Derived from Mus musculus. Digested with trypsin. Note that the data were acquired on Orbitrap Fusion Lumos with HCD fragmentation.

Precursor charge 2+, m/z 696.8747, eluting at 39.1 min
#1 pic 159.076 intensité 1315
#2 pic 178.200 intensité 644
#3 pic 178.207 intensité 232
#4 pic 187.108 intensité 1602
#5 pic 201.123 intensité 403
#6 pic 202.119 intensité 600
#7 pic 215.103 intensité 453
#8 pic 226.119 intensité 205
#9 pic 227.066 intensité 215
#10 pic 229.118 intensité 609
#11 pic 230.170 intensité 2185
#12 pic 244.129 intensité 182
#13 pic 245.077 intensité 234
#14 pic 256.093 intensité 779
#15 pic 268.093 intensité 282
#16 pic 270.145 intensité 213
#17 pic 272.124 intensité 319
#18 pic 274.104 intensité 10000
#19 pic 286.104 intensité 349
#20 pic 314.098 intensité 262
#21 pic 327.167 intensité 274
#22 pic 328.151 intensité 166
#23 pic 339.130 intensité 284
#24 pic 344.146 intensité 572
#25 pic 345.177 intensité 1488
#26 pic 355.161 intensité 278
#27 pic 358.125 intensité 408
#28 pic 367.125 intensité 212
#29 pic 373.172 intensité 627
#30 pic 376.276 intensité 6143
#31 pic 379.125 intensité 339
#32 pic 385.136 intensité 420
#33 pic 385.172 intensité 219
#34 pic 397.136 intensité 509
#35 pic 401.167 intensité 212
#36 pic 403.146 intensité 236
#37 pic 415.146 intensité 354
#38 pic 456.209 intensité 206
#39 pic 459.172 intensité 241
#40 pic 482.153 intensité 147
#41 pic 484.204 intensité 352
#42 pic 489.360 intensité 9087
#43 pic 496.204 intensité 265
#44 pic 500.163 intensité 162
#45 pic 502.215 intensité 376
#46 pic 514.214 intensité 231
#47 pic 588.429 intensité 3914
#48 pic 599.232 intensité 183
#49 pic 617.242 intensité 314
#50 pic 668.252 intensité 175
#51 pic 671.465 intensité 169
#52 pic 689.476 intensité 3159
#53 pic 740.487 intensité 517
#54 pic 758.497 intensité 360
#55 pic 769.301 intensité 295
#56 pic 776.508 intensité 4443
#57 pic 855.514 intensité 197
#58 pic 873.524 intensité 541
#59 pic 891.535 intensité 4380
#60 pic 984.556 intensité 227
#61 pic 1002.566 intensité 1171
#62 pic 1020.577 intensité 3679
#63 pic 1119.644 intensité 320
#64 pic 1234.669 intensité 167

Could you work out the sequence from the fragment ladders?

The precursor's neutral mass is 1391.735 Da, given m/z 696.8747 and charge 2+.

y series (read from the C-terminus; start 19.018, water plus a proton):
y1 376.276: +357.258 = K(+229.16)
y2 489.360: +113.084 = L/I
y3 588.429: +99.069 = V
y4 689.476: +101.047 = T
y5 776.508: +87.032 = S
y6 891.535: +115.027 = D
y7 1020.577: +129.042 = E
y8 1119.644: +99.067 = V
y9 1234.669: +115.025 = D
Subtract the last y ion from the whole peptide (MH+): 158.07 = a gap that could be A + S, or G + T

Beginning at a proton (1.007), read the b ions from the N-terminus:
b2 159.076: +158.069 = a gap that could be A + S, or G + T
b3 274.104: +115.028 = D
b4 373.172: +99.068 = V
b5 502.215: +129.043 = E
b6 617.242: +115.027 = D

Sequence with mass gaps: <158.069>DVEDSTVLK[TMT6plex]. Read L as L or I.

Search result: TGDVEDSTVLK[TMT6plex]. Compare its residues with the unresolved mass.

158.069 Da is TG, whose residues add up to 158.069.
Its calculated mass is 1391.735 Da, and the precursor gives 1391.735.

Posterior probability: 0.99
What each peak is:
ion	m/z
b(2)	159.08
DV-CO internal	187.11
TV internal	201.12
DV internal	215.10
ED-H2O internal	227.07
VE internal	229.12
intact tag	230.17
ED internal	245.08
b(3)-H2O	256.09
GDV internal	272.12
b(3)	274.10
DVE internal	344.15
a(4)	345.18
b(4)-H2O	355.16
b(4)	373.17
y(1)	376.28
GDVE internal	401.17
DVED internal	459.17
b(5)-H2O	484.20
y(2)	489.36
b(5)	502.22
y(3)	588.43
b(6)-H2O	599.23
b(6)	617.24
y(4)-H2O	671.47
y(4)	689.48
y(5)-H2O	758.50
y(5)	776.51
y(6)-H2O	873.52
y(6)	891.54
y(7)-H2O	1002.57
y(7)	1020.58
y(8)	1119.64
y(9)	1234.67